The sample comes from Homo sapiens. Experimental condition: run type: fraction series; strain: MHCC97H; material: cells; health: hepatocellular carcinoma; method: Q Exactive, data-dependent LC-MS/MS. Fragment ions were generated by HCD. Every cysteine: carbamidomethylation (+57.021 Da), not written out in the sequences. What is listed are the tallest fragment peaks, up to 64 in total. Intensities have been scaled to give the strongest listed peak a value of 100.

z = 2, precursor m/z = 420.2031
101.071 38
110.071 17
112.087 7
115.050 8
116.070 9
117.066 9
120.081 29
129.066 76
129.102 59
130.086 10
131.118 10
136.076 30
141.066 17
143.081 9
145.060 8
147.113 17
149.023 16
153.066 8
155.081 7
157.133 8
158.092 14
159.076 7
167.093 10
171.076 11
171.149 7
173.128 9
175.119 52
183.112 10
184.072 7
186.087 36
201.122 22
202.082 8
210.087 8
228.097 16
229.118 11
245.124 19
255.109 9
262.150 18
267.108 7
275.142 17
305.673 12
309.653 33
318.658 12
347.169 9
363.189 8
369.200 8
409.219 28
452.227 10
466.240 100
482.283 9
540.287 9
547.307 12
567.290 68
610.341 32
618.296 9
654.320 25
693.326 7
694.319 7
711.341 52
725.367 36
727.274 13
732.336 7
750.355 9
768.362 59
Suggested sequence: AGGSTGFSR, 99%
Modifications: none
Intensity explained: 60%
Backbone bonds with an ion: 8 of 8
Protein match: Protein enabled homolog (ENAH, Q8N8S7)
Position in protein: 26-34
Taxon: Homo sapiens
Measured neutral mass: 838.392 Da
Residues the ladder does not order: none
Assigned peaks:
a2: 101.07
Imm-R-NH3: 112.09
internal GG: 115.05
internal GS-CO: 117.07
Imm-F: 120.08
b2: 129.07
internal TG-H2O: 141.07
internal GS: 145.06
a3: 158.09
internal TG: 159.08
y1: 175.12
internal GGS-H2O: 184.07
b3: 186.09
internal GGS: 202.08
y2-NH3: 245.12
b4-H2O: 255.11
y2: 262.15
y5-H2O^2+: 275.14
y6-H2O^2+: 318.66
y7-H2O^2+: 347.17
y3: 409.22
y4: 466.24
y5: 567.29
y6: 654.32
y7-H2O: 693.33
y7-NH3: 694.32
y7: 711.34
y8-H2O: 750.36
y8: 768.36